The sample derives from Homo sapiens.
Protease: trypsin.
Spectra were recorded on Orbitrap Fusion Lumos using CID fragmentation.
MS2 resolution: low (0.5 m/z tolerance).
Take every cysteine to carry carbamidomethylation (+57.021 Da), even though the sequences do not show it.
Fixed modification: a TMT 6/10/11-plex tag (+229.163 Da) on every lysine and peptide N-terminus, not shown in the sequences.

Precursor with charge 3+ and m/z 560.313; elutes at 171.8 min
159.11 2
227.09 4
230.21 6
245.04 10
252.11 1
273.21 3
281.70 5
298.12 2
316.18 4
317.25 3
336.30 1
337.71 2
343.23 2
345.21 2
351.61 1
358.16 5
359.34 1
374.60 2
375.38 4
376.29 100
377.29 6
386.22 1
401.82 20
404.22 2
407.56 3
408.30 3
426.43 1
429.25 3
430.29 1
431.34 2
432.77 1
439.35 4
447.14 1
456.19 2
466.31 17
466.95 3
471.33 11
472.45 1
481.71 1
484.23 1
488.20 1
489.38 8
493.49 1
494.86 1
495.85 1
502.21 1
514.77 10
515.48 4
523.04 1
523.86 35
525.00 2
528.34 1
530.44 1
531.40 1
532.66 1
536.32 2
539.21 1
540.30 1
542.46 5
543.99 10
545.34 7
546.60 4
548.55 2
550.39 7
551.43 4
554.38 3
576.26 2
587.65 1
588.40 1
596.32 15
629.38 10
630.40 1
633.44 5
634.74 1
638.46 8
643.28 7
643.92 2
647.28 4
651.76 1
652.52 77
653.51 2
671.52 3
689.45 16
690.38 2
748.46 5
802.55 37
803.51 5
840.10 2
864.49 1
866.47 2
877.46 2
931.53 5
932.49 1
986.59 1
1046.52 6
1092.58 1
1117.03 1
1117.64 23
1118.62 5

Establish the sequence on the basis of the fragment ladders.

Charge 3+ and m/z 560.313 put the neutral mass of the precursor at 1677.917 Da.

Stepping through the y ions from the C-terminus, beginning from water plus a proton (19.018):
y1 376.29: +357.27 = K(+229.16)
y3 633.44: +257.15 = a gap (could be A + W, or C(+57.02) + P, or E + Q, or R + T, in either order)
y4 748.46: +115.02 = D
y5 877.46: +129.00 = E
Interval from the last y ion to the full peptide (MH+): 801.46 = a stretch that the mass alone does not identify

b series, N-terminal residue first, counted from a proton (1.007):
b2 471.33: +470.32 = a gap (could be L/I + Q, after taking off the terminal +229.16, in either order)
b4 689.45: +218.12 = a gap (could be A + F, or A + M(+15.99), or M + S, in either order)
b5 802.55: +113.10 = L/I
b6 931.53: +128.98 = E
b7 1046.52: +114.99 = D
b8 1117.64: +71.12 = A
The last b ion falls 543.27 short of MH+ minus water, which corresponds to a gap (could be K(+229.16) + W, in either order)

From b 1117.64, y 376.29 and the neutral mass: 186.00 = W

From these steps alone: [gap 470.32][gap 218.12]LEDAWK. I and L are not distinguished.

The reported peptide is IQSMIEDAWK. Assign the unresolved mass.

The gap of 470.32 is [TMT6plex]-IQ, calculated 470.306.
The gap of 218.12 is SM, calculated 218.073.
Peptide mass: 1677.917 Da (calculated).

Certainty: confident
Marked peaks: 376.29 -> y_1, 652.52 -> b_9²⁺, 802.55 -> b_5, 523.86 -> b_7²⁺, 1117.64 -> b_8, 401.82 -> b_5²⁺, 466.31 -> b_6²⁺, 689.45 -> b_4, 471.33 -> b_2, 514.77 -> b_7-H2O²⁺, 545.34 -> y_2-NH3, 550.39 -> b_8-H2O²⁺, 1046.52 -> b_7, 377.29 -> y_1 M+1, 633.44 -> y_3, 931.53 -> b_6, 803.51 -> b_5 M+1, 281.70 -> y_2²⁺, 748.46 -> y_4, 1118.62 -> b_8 M+1, 439.35 -> y_5²⁺, 877.46 -> y_5, 690.38 -> b_4 M+1, 472.45 -> b_2 M+1, 932.49 -> b_6 M+1